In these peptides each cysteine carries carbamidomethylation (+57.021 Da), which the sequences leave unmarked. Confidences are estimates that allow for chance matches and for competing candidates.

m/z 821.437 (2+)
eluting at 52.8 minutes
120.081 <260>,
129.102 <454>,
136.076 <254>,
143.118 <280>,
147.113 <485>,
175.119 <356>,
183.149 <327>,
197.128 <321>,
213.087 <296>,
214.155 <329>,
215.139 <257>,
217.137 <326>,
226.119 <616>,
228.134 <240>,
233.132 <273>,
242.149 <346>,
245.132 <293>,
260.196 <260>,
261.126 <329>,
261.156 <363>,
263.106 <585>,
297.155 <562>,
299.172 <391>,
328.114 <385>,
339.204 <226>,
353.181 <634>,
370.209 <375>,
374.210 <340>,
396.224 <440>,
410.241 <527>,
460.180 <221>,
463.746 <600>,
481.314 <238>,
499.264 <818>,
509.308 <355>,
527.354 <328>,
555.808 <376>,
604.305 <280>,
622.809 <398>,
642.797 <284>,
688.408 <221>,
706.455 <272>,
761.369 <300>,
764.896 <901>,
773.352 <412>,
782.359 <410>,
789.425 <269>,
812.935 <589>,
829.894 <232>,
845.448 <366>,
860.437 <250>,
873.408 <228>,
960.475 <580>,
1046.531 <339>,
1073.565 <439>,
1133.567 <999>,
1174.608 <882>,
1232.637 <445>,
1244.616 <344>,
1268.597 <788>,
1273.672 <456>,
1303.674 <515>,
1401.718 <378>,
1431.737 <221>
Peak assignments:
* 1133.567 = y10
* 764.896 = y14^2
* 297.155 = int(PQA)
* 410.241 = b4
* 1303.674 = y12
* 147.113 = y1
* 129.102 = y1-H2O
* 1232.637 = y11
* 396.224 = int(PQAV)
* 299.172 = int(QAV)
* 261.156 = y2
* 509.308 = b5
* 1046.531 = y9
* 183.149 = a2
* 761.369 = y6
* 860.437 = y7
* 481.314 = a5
* 339.204 = b3
* 1431.737 = y13
Candidate: LPQAVSSVVEEELNK, confident
Elemental formula: C71H120N18O26 | Theoretical neutral mass: 1640.8621 Da | Bonds covered: 10 of 14 | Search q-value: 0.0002 | From protein: Lon protease homolog (PSYICH_LOCUS650, A0A9P0G7C0) | Protein positions: 159-173 | Taxon: Psylliodes chrysocephalus | Measured neutral mass: 1640.859 Da | Stretches of unproven order: S7-V8, E10-L13

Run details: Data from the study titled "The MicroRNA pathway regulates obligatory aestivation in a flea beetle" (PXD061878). This sample is of Psylliodes chrysocephalus origin. Conditions of this sample: material: whole body, adult females (pool of 4). Enzyme used for proteolysis: trypsin. Instrument: Q Exactive; fragmentation: HCD.